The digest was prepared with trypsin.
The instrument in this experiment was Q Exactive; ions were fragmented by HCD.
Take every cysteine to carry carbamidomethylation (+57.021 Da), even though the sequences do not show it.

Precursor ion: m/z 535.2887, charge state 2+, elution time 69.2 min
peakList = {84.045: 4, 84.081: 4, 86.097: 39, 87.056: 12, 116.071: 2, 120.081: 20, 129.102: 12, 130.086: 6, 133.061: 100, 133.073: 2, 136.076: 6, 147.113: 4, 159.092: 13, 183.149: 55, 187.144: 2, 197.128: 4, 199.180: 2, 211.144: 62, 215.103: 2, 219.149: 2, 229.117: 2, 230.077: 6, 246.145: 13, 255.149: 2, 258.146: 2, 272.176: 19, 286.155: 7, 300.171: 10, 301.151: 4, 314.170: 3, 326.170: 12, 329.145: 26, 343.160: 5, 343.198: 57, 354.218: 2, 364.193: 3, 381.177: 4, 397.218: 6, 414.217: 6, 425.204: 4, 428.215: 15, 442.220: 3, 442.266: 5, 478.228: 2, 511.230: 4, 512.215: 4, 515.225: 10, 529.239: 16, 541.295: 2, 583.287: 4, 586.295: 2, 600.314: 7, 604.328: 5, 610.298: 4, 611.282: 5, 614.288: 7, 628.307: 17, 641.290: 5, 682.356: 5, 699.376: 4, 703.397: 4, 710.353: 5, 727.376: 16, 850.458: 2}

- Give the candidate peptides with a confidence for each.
  WINDVVPIN
How sure: confident

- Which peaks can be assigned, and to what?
  immonium L/I 86.10 | immonium N 87.06 | y_1 133.06 | immonium W 159.09 | int PI-CO 183.15 | int VP 197.13 | int PI 211.14 | int DV 215.10 | y_2-NH3 229.12 | int ND 230.08 | y_2 246.15 | a_2 272.18 | b_2 300.17 | int DVV 314.17 | y_3-NH3 326.17 | int NDV 329.15 | int IND 343.16 | y_3 343.20 | b_3 414.22 | int NDVV 428.22 | y_4 442.27 | b_4-H2O 511.23 | b_4-NH3 512.22 | b_4 529.24 | a_5 600.31 | b_5-H2O 610.30 | b_5-NH3 611.28 | b_5 628.31 | b_6-NH3 710.35 | b_6 727.38

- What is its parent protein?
  Protein CutA homolog (PSYICH_LOCUS12993, A0A9P0D8D5), residues 141 to 149.

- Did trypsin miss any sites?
  Zero missed sites.

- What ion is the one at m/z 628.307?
  Ion b_5 is the peak at m/z 628.307: the first 5 residues (WINDV), charge 1+.

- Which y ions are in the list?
  y1, y2, y3 and y4.